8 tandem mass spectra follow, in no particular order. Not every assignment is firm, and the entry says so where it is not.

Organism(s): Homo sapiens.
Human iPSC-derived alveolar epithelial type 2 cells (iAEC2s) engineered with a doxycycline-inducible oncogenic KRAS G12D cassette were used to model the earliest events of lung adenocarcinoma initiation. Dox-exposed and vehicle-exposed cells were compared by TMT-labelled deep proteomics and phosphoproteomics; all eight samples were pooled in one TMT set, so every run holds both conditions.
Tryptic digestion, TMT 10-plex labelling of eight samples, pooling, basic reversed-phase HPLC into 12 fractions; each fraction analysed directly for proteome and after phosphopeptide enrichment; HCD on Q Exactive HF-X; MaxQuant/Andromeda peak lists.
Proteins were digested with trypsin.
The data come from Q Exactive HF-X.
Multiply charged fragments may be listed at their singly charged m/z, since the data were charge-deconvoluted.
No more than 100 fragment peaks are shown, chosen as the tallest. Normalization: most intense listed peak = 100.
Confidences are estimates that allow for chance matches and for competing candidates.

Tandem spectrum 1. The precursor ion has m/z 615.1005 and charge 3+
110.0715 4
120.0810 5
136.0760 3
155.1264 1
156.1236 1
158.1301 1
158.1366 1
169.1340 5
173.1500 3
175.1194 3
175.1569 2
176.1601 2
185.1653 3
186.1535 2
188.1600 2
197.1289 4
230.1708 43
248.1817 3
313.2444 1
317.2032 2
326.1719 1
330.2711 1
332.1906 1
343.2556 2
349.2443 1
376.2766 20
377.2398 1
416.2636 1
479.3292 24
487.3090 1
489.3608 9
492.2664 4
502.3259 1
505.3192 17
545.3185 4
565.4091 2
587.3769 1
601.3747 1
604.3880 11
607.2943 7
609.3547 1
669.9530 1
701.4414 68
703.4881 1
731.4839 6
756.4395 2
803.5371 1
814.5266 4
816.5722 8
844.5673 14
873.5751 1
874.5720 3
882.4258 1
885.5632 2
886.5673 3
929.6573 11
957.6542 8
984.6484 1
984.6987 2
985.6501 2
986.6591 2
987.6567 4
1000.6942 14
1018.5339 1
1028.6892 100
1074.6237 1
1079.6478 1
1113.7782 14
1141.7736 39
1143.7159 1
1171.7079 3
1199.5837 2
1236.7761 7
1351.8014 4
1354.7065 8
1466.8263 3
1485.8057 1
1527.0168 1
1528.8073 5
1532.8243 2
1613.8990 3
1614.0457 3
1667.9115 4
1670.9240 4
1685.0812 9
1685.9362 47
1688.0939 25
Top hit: unknown

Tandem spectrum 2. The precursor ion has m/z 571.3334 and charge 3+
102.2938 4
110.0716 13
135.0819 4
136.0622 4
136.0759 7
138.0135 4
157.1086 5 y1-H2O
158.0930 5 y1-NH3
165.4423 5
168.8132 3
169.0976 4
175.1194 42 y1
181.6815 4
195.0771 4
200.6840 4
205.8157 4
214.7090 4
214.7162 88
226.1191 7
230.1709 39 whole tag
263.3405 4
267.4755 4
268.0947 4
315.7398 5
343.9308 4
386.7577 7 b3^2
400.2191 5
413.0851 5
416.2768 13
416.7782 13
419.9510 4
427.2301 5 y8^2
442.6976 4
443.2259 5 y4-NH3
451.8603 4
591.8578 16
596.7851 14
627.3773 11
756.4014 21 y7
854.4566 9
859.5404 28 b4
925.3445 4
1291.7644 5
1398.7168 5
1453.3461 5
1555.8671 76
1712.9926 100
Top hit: [+229.1629]-AK[+229.1629]NSPPQAPSTR (confidence 0.85) / other (confidence 0.15)
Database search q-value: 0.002
Source protein: Serine/threonine-protein kinase 11-interacting protein (STK11IP, Q8N1F8)
Organism: Homo sapiens

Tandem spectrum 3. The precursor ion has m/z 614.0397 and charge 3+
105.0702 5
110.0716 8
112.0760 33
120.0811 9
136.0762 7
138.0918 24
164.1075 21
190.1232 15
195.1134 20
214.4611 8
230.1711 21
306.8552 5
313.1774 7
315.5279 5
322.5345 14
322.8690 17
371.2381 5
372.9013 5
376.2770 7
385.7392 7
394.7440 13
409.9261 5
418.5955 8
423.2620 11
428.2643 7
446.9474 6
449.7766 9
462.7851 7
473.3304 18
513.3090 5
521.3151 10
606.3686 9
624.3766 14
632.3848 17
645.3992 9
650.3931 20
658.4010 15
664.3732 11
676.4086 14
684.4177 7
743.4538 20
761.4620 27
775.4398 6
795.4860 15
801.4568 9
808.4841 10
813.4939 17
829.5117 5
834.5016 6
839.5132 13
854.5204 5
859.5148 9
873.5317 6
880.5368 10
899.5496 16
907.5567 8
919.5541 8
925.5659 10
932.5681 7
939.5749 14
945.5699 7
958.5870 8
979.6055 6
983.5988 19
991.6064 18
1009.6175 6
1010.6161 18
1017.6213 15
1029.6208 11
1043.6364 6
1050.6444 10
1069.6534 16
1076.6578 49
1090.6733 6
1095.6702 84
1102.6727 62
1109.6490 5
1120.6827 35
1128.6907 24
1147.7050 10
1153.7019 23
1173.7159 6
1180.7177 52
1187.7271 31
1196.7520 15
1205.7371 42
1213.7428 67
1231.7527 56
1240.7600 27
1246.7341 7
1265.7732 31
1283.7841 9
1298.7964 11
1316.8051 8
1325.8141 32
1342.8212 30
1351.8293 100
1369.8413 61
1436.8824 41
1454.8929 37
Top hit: no confident match

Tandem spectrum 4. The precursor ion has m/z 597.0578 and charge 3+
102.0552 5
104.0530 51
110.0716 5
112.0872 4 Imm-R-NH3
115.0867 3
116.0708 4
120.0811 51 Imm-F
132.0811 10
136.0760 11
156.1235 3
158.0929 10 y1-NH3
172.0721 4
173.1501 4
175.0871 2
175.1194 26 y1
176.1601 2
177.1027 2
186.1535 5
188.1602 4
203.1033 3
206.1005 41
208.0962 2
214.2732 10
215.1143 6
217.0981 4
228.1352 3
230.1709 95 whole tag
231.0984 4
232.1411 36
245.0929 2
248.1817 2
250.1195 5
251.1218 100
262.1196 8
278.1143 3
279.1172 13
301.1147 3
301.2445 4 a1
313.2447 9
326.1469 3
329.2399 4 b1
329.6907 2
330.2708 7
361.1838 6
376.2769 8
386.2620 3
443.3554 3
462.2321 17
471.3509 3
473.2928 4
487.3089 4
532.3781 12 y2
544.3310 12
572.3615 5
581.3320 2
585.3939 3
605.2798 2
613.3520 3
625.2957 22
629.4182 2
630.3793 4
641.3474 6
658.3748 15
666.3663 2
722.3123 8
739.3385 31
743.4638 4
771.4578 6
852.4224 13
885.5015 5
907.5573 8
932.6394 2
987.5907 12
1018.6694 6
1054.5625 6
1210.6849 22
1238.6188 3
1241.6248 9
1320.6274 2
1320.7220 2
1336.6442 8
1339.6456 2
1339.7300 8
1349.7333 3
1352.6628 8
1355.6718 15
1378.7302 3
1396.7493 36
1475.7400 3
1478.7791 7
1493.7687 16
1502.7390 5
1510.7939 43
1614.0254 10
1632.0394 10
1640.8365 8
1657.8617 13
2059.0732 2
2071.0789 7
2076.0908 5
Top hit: [+229.1629]-VRSQALLFIK[+229.1629]R (confidence 0.35) / other (confidence 0.65)

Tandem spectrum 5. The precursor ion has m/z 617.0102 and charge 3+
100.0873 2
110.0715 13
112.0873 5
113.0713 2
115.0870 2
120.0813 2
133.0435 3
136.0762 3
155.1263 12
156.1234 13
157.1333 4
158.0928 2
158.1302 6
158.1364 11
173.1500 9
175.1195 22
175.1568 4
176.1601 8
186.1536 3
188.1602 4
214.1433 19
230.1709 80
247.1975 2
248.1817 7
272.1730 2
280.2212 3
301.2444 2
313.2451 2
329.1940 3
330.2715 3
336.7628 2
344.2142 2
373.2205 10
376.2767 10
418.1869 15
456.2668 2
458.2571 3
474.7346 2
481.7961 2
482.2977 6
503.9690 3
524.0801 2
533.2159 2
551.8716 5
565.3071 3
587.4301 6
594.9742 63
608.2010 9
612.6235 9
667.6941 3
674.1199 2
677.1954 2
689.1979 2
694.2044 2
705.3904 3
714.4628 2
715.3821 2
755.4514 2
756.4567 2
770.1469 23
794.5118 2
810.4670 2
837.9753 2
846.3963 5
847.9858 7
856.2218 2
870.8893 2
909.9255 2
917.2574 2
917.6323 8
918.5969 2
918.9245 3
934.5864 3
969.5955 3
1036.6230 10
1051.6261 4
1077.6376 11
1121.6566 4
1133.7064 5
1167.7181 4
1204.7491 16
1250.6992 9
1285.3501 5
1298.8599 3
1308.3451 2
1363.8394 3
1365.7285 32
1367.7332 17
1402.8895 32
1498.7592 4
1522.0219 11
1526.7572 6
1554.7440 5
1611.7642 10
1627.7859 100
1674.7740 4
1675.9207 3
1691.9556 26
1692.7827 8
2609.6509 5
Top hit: no reliable match

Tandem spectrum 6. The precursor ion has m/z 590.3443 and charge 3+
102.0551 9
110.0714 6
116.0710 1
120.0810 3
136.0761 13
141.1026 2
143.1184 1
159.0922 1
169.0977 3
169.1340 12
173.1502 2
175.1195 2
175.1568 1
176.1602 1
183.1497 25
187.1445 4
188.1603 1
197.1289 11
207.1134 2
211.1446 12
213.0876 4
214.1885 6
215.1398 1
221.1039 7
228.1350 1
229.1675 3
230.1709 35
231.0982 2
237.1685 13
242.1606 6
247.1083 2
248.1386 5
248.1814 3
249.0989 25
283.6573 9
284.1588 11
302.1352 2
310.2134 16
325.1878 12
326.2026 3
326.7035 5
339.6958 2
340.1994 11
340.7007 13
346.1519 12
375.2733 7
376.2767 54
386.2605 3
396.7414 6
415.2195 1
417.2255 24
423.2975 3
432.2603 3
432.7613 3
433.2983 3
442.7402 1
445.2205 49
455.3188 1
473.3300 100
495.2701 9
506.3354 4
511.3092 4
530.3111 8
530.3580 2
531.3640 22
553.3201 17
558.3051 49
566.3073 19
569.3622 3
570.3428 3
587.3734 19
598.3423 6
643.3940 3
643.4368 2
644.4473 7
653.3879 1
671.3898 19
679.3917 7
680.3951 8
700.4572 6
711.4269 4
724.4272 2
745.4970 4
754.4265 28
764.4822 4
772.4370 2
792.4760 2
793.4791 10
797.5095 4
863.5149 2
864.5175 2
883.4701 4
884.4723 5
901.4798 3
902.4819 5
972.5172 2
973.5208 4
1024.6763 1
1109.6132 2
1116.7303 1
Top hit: not identified

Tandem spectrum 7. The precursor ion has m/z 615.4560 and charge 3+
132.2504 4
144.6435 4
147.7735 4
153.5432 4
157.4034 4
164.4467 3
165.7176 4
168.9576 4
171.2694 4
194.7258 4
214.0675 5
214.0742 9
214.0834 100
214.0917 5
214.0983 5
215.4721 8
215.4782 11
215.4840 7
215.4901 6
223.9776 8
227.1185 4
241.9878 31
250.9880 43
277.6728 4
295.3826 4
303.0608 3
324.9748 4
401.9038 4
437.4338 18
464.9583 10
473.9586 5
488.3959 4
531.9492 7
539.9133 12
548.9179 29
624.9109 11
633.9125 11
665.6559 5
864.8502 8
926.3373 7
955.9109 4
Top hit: none found

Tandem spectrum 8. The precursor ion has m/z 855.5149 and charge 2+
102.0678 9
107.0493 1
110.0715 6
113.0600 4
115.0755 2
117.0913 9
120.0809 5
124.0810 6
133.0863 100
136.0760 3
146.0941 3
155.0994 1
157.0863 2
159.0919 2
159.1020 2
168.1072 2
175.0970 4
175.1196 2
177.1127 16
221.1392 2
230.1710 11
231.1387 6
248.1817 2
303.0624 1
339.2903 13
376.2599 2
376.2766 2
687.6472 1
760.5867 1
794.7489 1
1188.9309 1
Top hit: unassigned